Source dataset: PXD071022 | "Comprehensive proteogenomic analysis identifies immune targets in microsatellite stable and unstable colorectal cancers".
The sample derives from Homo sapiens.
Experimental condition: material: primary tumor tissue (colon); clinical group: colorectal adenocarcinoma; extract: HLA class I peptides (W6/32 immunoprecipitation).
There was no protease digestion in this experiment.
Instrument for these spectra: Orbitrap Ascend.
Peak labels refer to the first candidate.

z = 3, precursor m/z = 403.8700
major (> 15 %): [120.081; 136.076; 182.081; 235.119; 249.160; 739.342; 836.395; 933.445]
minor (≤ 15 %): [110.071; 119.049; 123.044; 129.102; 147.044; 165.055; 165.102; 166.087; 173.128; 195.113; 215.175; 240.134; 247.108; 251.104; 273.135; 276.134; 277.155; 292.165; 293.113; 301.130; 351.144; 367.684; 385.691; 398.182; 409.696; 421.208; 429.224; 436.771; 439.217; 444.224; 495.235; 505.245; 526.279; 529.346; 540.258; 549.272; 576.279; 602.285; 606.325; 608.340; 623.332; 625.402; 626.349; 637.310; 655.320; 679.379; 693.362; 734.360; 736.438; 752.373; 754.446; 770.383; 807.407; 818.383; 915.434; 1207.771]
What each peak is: Imm-H at 110.071; Imm-Y at 136.076; y1 at 182.081; int. PP at 195.113; int. PH at 235.119; a2 at 249.160; int. HY-CO at 273.135; b2 at 277.155; int. YK at 292.165; y2-H2O at 293.113; int. HY at 301.130; int. PHY at 398.182; y6-H2O²⁺ at 409.696; y3-H2O at 421.208; int. HYK at 429.224; y3 at 439.217; int. PPHY at 495.235; int. PHYK at 526.279; y4 at 602.285; int. PPHYK at 623.332; int. PHYKE at 655.320; y5 at 739.342; int. PPHYKE at 752.373; y6-H2O at 818.383; y6 at 836.395; y7-H2O at 915.434; y7 at 933.445
Rank 1: YLPPHYKEY
Confidence: confident, 99%
Calculated monoisotopic mass: 1208.5866 Da; Precursor error: +1.3 ppm; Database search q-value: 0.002; Source protein: Protein FAM83H (FAM83H, Q6ZRV2); Residues: 19-27; Precursor neutral mass: 1208.588 Da